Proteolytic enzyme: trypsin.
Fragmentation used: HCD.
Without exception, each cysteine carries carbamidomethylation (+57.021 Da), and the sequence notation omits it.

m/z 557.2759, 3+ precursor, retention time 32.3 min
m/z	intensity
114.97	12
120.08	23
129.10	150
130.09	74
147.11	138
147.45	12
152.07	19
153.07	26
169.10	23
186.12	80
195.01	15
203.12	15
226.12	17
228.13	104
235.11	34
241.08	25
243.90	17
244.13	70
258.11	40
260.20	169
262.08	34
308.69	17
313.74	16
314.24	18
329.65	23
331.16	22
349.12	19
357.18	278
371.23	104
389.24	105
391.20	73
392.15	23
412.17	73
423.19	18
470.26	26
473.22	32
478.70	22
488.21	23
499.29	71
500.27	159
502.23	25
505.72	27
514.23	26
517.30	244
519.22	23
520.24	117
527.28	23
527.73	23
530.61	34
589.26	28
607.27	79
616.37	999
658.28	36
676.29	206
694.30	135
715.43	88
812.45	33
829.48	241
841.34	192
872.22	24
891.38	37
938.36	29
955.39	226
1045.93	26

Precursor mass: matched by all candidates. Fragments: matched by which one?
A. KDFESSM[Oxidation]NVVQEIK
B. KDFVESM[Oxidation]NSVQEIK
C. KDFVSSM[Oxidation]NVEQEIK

A, i.e. KDFESSM[Oxidation]NVVQEIK.

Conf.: 0.99
Fragment assignments: 616.37 -> y5, 357.18 -> int VQE, 517.30 -> y4, 829.48 -> y7, 955.39 -> b8, 676.29 -> b6-H2O, 841.34 -> b7, 260.20 -> y2, 500.27 -> y4-NH3, 129.10 -> y1-H2O, 147.11 -> y1, 694.30 -> b6, 520.24 -> b4, 389.24 -> y3, 228.13 -> int VQ, 371.23 -> y3-H2O, 715.43 -> y6, 607.27 -> b5, 130.09 -> y1-NH3, 412.17 -> b7-H2O++, 391.20 -> b3, 499.29 -> y4-H2O, 244.13 -> b2, 258.11 -> int QE, 891.38 -> b8-CH4SO, 262.08 -> int M[Oxidation]N, 812.45 -> y7-NH3, 938.36 -> b8-NH3, 589.26 -> b5-H2O, 470.26 -> int VQEI, 502.23 -> b4-H2O, 519.22 -> b9-NH3++, 527.73 -> b9++, 392.15 -> int DFE, 120.08 -> imm(F), 226.12 -> b2-H2O, 308.69 -> y5++